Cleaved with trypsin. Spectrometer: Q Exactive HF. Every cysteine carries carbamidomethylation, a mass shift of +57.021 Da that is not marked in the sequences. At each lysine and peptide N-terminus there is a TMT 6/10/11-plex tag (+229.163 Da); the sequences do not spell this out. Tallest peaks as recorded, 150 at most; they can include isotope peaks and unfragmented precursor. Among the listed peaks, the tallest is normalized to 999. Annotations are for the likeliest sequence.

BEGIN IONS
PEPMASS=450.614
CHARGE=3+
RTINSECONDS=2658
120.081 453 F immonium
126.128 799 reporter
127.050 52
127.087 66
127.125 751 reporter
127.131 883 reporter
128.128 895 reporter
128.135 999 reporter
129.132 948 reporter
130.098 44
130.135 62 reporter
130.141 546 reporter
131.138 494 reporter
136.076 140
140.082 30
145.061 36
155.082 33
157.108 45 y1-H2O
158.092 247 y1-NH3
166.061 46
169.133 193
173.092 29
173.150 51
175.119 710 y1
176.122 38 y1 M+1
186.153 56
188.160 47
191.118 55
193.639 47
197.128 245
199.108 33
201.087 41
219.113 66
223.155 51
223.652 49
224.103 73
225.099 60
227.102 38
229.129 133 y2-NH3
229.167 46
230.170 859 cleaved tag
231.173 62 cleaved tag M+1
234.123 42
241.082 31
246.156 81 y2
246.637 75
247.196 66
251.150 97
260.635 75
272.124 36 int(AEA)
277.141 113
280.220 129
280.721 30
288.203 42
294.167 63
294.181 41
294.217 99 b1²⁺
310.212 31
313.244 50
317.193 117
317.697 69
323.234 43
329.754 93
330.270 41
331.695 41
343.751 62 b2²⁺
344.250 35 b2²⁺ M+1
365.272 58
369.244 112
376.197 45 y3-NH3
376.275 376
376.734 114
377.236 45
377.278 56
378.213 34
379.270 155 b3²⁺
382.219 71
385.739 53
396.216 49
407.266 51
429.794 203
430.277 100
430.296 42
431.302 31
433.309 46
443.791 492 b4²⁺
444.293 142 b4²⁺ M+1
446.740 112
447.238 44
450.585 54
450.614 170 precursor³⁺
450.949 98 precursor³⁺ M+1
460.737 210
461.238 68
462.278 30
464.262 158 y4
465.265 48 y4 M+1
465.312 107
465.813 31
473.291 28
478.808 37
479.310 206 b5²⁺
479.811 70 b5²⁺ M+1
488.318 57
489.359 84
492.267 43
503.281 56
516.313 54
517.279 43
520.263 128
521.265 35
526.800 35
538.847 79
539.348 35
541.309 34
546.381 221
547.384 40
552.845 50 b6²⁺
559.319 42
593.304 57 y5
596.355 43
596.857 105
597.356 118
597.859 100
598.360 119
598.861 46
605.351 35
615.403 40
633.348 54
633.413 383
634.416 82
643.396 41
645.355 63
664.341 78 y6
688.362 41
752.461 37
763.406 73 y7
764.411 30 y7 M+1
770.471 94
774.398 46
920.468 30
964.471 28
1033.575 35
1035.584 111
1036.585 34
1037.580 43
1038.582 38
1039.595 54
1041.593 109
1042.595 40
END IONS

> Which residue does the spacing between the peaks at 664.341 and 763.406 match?
Observed 99.065, residue mass 99.068, matched to valine (V).

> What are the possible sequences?
1) KVAEAFAR (prob. 0.99)
Looks chimeric with: RFEEELAAR/3 at m/z 450.58, with 317.19 [y3]; 430.28 [y4]; 559.32 [y5]; 688.36 [y6]; 920.47 [b5]; 964.47 [y8]